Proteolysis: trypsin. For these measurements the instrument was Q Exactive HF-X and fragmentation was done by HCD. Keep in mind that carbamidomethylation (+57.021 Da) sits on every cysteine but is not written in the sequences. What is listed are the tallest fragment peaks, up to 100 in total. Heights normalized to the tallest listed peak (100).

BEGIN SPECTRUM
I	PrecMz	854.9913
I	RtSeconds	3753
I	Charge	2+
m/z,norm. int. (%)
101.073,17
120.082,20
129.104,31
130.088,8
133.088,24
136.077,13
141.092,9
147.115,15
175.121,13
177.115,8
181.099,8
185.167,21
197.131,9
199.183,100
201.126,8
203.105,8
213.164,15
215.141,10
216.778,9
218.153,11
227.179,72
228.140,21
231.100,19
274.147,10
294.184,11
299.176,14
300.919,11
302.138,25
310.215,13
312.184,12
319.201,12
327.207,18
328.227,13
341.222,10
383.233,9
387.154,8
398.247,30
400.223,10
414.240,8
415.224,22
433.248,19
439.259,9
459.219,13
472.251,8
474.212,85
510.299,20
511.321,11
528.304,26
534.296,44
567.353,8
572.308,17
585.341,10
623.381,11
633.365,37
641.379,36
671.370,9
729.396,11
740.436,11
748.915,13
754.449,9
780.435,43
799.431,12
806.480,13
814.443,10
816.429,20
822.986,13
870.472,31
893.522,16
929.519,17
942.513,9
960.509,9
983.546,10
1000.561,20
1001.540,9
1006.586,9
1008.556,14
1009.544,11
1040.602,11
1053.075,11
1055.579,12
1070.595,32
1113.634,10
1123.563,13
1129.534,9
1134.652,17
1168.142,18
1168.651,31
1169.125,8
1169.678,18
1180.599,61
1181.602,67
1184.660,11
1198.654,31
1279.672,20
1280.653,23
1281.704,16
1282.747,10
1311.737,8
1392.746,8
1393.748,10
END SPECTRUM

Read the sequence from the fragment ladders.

The precursor appears at m/z 854.9913 with charge 2+; its neutral mass is 1707.968 Da.

y series, C-terminal end first, starting from the mass of water plus a proton (19.018):
y1 175.121: +156.103 = R
y2 312.184: +137.063 = H
y3 459.219: +147.035 = M(+15.99)
y4 572.308: +113.089 = L/I
y5 671.370: +99.062 = V
y6 799.431: +128.061 = Q
y7 870.472: +71.041 = A
y8 983.546: +113.074 = L/I
y9 1070.595: +87.049 = S
y10 1198.654: +128.059 = Q
y11 1311.737: +113.083 = L/I
Step from the last y ion to MH+: 397.24 = a gap of unknown composition

b series, read from the N-terminus, beginning at a proton (1.007):
b2 213.164: +212.157 = a gap, perhaps L/I + V
b3 327.207: +114.043 = N
b4 398.247: +71.040 = A
b5 511.321: +113.074 = L/I

Putting the steps together: <212.157>NALQSLAQVLM[+15.9949]HR. This is not a full sequence. Read L as L or I.

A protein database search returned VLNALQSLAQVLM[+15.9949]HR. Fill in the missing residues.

The gap of 212.157 is VL, calculated 212.152.
Calculated mass 1707.945 Da; observed 1707.968 Da.

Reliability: near certain
Labelled peaks: y_1 (175.121), y_2 (312.184), y_3 (459.219), y_4 (572.308), y_5 (671.370), y_6 (799.431), y_7 (870.472), y_8 (983.546), y_9 (1070.595), y_10 (1198.654), y_11 (1311.737), y_13^2 (748.915), b_2 (213.164), b_3 (327.207), b_4 (398.247), b_5 (511.321), y_9-CH4SO (1006.586), y_10-CH4SO (1134.652), y_10-NH3 (1181.602), b_9-NH3 (893.522), a_2 (185.167), precursor-CH4SO^2 (822.986), internal-LNA (299.176), internal-QVL (341.222), internal-ALQS (400.223), Imm-Q (101.073)
Another precursor seems to contribute: LLTEALGDKVQLVGDDLFVTNTAK, 3+, precursor 854.14. Ions: y_1 (147.115), y_2 (218.153), b_2 (227.179), y_3 (319.201), b_3 (328.227), y_4 (433.248), y_5 (534.296), y_6 (633.365), y_7 (780.435), y_9 (1008.556), y_11 (1180.599), y_12 (1279.672), y_13 (1392.746)